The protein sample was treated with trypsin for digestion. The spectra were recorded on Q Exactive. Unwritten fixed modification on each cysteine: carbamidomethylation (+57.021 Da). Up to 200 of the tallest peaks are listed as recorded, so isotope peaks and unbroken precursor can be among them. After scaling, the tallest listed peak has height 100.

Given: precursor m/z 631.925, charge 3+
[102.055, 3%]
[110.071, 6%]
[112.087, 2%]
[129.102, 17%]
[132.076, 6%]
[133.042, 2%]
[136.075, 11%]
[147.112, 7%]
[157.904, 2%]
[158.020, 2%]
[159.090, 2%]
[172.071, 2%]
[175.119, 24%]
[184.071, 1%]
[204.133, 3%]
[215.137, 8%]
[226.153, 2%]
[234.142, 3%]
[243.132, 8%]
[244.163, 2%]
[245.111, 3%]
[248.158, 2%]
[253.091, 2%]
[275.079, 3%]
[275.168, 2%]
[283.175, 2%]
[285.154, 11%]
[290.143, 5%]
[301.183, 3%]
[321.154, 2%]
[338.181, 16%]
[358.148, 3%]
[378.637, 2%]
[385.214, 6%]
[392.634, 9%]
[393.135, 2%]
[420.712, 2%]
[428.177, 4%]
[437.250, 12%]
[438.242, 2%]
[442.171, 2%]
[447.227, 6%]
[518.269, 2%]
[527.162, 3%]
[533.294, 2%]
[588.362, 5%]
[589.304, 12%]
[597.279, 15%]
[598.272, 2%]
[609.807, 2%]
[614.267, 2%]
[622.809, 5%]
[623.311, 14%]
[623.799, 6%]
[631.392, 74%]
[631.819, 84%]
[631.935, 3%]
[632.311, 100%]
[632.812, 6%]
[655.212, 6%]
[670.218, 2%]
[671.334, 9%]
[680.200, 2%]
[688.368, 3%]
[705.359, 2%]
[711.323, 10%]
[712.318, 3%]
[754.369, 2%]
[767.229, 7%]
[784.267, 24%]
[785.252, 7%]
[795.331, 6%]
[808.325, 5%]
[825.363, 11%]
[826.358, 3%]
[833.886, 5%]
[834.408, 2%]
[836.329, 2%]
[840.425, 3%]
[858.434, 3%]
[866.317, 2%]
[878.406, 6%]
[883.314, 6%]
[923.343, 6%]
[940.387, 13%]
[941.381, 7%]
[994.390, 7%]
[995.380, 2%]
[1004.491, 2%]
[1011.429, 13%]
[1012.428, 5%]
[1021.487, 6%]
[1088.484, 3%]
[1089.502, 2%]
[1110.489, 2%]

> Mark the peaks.
175.119 y_1 +R; 338.181 y_2 +Y; 437.250 y_3 +V; 597.279 y_4 +C; 711.323 y_5 +N; 825.363 y_6 +N; 940.387 y_7 +D; 1011.429 y_8 +A; 1110.489 y_9 +V; 275.079 b_2 +NC; 527.162 b_4 +DH; 655.212 b_5 +Q; 784.267 b_6 +E; 392.634 b_6^2; 442.171 b_7^2 +V; 321.154 y_2-NH3; 808.325 y_6-NH3; 994.390 y_8-NH3; 767.229 b_6-NH3; 866.317 b_7-NH3; 253.091 int DH; 102.055 imm. E; 110.071 imm. H; 112.087 imm. R-NH3; 133.042 imm. C(cam); 136.075 imm. Y; 393.135 b_6^2 M+1; 1012.428 y_8 M+1

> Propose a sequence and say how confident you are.
NCDHQEVADNNCVYR (99%)

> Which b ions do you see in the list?
b2, b4, b5, b6 and b7.

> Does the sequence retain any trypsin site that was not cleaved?
There are none.

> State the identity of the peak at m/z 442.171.
For m/z 442.171, the assignment is b_7^2: the first 7 residues (NCDHQEV), charge 2+.